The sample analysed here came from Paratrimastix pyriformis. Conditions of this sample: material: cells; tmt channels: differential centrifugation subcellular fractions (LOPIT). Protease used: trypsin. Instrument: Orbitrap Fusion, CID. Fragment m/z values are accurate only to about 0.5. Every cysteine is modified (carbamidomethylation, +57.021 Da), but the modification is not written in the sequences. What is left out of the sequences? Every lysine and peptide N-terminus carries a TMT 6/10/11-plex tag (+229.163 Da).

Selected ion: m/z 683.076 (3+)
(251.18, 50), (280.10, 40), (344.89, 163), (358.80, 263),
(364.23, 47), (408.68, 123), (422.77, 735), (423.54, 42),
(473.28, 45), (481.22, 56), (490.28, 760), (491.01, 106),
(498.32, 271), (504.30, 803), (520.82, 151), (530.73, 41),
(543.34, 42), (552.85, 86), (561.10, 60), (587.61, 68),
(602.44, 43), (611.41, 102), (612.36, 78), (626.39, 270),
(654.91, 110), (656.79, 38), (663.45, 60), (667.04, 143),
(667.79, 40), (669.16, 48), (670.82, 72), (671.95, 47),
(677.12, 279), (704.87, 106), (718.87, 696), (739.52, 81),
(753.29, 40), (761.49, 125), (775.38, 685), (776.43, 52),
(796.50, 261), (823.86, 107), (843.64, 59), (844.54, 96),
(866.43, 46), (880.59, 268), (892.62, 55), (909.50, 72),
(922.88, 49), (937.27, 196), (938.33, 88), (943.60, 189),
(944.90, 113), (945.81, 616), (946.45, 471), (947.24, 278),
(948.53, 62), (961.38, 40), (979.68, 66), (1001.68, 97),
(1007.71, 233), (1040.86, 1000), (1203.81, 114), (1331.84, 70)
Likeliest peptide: KEQYPFGQLPILR - 0.99
Modified residues: only the fixed ones
Bond coverage: 12 of 12
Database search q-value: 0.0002
From protein: Glutathione S-transferase 1 (PAPYR_2069, A0ABQ8UQQ1)
Position in protein: 70-82
What each peak is:
358.80 b_2^2+
422.77 b_3^2+
498.32 y_4
504.30 b_4^2+
520.82 y_9^2+
552.85 b_5^2+
587.61 b_1
602.44 y_10^2+
611.41 y_5
626.39 b_6^2+
654.91 b_7^2+
677.12 precursor-H2O^3+
718.87 b_8^2+
739.52 y_6
775.38 b_9^2+
796.50 y_7
823.86 b_10^2+
844.54 b_3
880.59 b_11^2+
937.27 b_12^2+
943.60 y_8
979.68 a_4
1007.71 b_4
1040.86 y_9
1203.81 y_10
1331.84 y_11